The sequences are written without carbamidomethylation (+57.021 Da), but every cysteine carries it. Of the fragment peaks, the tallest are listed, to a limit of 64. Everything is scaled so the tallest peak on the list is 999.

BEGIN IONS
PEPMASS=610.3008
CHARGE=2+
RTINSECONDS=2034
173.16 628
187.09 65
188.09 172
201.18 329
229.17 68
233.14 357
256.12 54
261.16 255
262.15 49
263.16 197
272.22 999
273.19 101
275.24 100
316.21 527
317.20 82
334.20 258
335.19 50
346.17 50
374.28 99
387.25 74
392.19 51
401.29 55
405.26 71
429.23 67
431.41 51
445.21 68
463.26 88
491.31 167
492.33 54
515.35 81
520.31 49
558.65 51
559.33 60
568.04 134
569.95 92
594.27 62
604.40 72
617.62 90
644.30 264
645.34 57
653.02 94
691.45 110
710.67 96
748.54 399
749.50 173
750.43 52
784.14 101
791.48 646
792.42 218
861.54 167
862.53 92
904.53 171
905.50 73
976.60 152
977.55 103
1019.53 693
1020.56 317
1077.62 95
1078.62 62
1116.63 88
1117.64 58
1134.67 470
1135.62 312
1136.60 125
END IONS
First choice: SIDIFEQDPR
Assignment confidence: confident, 99%
Mods: none; Calculated monoisotopic mass: 1218.5881 Da; Intensity explained: 48%; Precursor neutral mass: 1218.587 Da; Order not fixed by the main ion series: S1-I2, P9-R10
Peak identities: 272.22 is y2; 1019.53 is y8; 791.48 is y6; 173.16 is a2; 316.21 is b3; 201.18 is b2; 1020.56 is y8 13C; 644.30 is y5; 792.42 is y6 13C; 904.53 is y7; 515.35 is y4; 387.25 is y3; 905.50 is y7 13C; 429.23 is b4; 559.33 is b5-NH3; 645.34 is y5 13C; 401.29 is a4

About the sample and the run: Recorded for this sample: organism: enrichment culture (Acetobacterium wieringae and Comamonas sp.); material: cells; medium: H2/bicarbonate minimal medium; treatment: isoprene; time: 10 days. Peptides were generated by digestion with trypsin. Instrument and fragmentation method: Orbitrap Fusion Lumos, HCD. Fragments were measured at unit resolution, so match them within 0.5 m/z.